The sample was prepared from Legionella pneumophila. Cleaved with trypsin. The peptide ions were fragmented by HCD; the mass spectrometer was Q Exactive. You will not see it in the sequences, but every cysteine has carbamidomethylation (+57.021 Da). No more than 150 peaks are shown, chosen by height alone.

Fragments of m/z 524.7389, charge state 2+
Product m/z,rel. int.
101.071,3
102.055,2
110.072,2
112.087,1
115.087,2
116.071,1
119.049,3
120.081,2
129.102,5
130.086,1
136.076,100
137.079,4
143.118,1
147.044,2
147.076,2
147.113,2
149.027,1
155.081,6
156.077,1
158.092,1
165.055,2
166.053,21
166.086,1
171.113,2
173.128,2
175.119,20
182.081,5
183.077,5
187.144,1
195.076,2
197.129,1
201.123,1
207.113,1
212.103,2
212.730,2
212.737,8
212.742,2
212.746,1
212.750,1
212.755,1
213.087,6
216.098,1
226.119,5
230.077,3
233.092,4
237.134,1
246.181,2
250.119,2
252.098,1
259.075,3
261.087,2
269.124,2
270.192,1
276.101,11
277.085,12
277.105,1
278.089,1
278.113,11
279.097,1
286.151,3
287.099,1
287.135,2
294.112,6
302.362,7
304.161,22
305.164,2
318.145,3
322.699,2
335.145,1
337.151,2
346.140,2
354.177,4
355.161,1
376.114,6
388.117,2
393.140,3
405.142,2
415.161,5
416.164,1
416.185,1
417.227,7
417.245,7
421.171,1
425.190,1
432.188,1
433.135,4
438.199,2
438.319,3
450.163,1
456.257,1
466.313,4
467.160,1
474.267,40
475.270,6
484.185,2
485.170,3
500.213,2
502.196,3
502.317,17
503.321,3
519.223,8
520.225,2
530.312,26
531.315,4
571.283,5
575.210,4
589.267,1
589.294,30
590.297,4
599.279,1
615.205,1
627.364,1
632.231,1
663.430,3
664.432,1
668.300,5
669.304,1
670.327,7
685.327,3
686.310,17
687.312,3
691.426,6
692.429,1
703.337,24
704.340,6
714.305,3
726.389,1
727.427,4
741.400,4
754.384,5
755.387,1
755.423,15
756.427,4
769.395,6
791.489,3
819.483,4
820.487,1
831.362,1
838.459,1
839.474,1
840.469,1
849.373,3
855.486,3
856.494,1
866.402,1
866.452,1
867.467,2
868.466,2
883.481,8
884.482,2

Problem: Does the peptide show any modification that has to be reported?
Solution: Yes, list cyclisation to pyroglutamate on the N-terminus.

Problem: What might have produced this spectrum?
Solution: [Gln->pyro-Glu]-QAYNDGIER
Reliability: 99%

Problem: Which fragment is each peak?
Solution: 175.12 y1, 304.16 y2, 417.25 y3, 474.27 y4, 589.29 y5, 703.34 y6, 866.40 y7, 183.08 b2, 346.14 b3, 575.21 b5, 632.23 b6, 158.09 y1-NH3, 286.15 y2-H2O, 287.14 y2-NH3, 456.26 y4-H2O, 571.28 y5-H2O, 685.33 y6-H2O, 686.31 y6-NH3, 849.37 y7-NH3, 425.19 y7-NH3^2+, 615.21 b6-NH3, 155.08 a2, 318.15 a3, 143.12 internal GI-CO, 171.11 internal GI, 230.08 internal ND, 250.12 internal YN-CO, 278.11 internal YN, 287.10 internal NDG, 393.14 internal YND, 450.16 internal YNDG, 101.07 immonium Q, 102.06 immonium E, 112.09 immonium R-NH3, 136.08 immonium Y, 137.08 immonium Y M+1, 305.16 y2 M+1, 475.27 y4 M+1, 590.30 y5 M+1, 687.31 y6-NH3 M+1, 704.34 y6 M+1

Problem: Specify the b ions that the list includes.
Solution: b2, b3, b5 and b6.

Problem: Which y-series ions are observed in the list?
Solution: y1, y2, y3, y4, y5, y6 and y7.

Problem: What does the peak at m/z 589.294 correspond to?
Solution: m/z 589.294 = y5; the last 5 residues (DGIER), charge 1+.

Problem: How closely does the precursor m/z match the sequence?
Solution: The theoretical value, m/z 524.7383, yields a relative error of +1.1 ppm.